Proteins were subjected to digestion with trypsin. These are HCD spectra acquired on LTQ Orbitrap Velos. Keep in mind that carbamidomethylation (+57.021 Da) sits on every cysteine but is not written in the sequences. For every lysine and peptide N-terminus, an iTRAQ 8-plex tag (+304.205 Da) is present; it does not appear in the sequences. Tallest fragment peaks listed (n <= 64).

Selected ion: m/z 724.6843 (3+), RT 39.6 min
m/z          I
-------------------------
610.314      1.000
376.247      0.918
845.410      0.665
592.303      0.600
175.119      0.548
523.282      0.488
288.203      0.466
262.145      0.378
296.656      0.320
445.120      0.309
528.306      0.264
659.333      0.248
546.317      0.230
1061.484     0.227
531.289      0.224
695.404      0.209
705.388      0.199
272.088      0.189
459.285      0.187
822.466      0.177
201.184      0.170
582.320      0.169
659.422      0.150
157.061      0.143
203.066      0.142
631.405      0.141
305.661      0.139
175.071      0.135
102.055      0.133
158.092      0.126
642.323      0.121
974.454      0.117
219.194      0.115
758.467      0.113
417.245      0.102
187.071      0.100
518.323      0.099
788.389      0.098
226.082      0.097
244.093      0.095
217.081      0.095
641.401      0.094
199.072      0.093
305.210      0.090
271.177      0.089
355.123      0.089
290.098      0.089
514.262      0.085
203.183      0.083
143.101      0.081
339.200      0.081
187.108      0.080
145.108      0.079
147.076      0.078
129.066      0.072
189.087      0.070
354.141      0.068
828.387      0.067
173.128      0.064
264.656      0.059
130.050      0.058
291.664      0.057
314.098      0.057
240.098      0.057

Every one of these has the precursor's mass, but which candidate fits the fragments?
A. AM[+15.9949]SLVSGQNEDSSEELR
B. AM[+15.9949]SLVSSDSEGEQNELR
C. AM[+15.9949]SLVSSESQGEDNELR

B.

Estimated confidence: 0.99
Identified fragments: 102.055 = imm(E), 147.076 = SS-28 internal, 157.061 = SS-18 internal, 158.092 = y1-17, 175.071 = SS internal, 175.119 = y1, 187.071 = EG internal, 187.108 = VS internal, 189.087 = SE-28 internal, 199.072 = SE-18 internal, 203.066 = SD internal, 217.081 = SE internal, 226.082 = NE-18 internal, 244.093 = NE internal, 271.177 = y2-17, 272.088 = SSD-18 internal, 288.203 = y2, 290.098 = SSD internal, 305.210 = whole tag, 376.247 = b1, 417.245 = y3, 459.285 = b2-64, 514.262 = y4-17, 523.282 = b2, 531.289 = y4, 546.317 = b3-64, 582.320 = a3, 592.303 = b3-18, 610.314 = b3, 642.323 = y5-17, 705.388 = b4-18, 758.467 = b5-64, 788.389 = y6, 822.466 = b5, 828.387 = y7-17, 845.410 = y7, 974.454 = y8, 1061.484 = y9